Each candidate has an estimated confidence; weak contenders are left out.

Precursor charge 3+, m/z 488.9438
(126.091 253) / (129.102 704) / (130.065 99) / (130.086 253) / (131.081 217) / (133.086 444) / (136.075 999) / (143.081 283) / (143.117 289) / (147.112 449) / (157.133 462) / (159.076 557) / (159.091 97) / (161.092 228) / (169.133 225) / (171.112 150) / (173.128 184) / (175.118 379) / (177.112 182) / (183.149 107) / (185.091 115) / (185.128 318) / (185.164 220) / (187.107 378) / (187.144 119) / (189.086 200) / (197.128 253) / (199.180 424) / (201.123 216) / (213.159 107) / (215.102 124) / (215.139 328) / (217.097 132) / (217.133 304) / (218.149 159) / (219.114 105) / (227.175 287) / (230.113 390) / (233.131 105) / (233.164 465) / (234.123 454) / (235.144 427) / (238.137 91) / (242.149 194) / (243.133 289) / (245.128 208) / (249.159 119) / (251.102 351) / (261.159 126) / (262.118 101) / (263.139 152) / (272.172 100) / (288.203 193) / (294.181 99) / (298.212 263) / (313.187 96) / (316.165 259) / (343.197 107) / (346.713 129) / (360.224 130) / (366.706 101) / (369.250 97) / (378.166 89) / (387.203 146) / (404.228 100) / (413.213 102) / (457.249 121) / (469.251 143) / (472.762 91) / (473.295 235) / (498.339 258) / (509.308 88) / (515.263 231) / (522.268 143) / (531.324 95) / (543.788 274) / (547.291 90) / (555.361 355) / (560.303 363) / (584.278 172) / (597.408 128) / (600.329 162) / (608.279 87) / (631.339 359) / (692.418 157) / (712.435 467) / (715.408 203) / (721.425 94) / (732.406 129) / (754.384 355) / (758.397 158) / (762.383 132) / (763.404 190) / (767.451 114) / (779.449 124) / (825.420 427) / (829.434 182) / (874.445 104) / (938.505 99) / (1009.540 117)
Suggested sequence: TGALLAIAGIDHNAK (confidence 99%)
Modified residues: none
Formula: C64H109N19O20
Calculated mass: 1463.8096 Da
Share of listed intensity explained: 20%
Measured neutral mass: 1463.810 Da
Stretches of unproven order: T1-G2, G9-I10, H12-N13
Peak identities:
y1+ 147.112
y2+ 218.149
y4+ 469.251
y5+ 584.278
y7+ 754.384
y8+ 825.420
y8++ 413.213
y9+ 938.505
y10+ 1009.540
b2+ 159.076
b3+ 230.113
b4+ 343.197
y1-H2O+ 129.102
y1-NH3+ 130.086
y2-NH3+ 201.123
b6-H2O+ 509.308
a2+ 131.081

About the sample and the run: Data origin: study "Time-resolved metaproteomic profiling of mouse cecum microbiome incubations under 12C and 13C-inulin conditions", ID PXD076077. The proteins were cleaved with trypsin. The instrument was Orbitrap Fusion, and the fragmentation method was HCD.